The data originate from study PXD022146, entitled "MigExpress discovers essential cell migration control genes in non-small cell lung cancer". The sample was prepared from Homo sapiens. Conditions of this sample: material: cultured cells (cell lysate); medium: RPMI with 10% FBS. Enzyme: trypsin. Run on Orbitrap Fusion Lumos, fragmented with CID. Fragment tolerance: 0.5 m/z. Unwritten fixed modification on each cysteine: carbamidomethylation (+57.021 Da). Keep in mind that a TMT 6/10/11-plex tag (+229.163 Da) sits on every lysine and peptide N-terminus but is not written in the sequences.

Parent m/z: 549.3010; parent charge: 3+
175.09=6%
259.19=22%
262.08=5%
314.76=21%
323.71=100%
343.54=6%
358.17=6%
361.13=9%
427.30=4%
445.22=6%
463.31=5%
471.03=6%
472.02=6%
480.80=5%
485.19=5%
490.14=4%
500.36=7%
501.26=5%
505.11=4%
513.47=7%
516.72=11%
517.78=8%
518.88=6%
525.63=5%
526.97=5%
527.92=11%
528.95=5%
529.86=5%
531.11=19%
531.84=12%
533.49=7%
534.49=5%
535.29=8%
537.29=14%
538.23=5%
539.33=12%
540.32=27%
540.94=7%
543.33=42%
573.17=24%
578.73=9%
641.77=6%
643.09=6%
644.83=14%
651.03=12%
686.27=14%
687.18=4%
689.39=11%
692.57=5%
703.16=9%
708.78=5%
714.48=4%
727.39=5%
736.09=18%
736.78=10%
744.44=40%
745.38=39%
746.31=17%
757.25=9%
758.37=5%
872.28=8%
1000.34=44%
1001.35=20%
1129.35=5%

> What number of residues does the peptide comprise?
Its length is 12 residues.

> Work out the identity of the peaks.
y1+ 175.09; y2+ 262.08; y3+ 361.13; y4++ 259.19; y5++ 323.71; y8++ 480.80; y9++ 537.29; y11++ 644.83; b1+ 358.17; b3+ 573.17; b4+ 686.27; b5+ 757.25; b7+ 1000.34; b8+ 1129.35; b11++ 736.09; precursor-H2O+++ 543.33; b4+ 13C 687.18; b5+ 13C 758.37; b7+ 13C 1001.35

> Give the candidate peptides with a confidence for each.
QSQLAQDERVSR, probability 0.99

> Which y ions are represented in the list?
y1, y2, y3, y4, y5, y8, y9 and y11.

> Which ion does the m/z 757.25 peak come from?
The ion at m/z 757.25 is b5+, corresponding to the first 5 residues (QSQLA), charge 1+.

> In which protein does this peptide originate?
Ubiquitin conjugation factor E4 B (UBE4B, O95155), residues 1073 to 1084.

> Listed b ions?
b1, b3, b4, b5, b7, b8 and b11.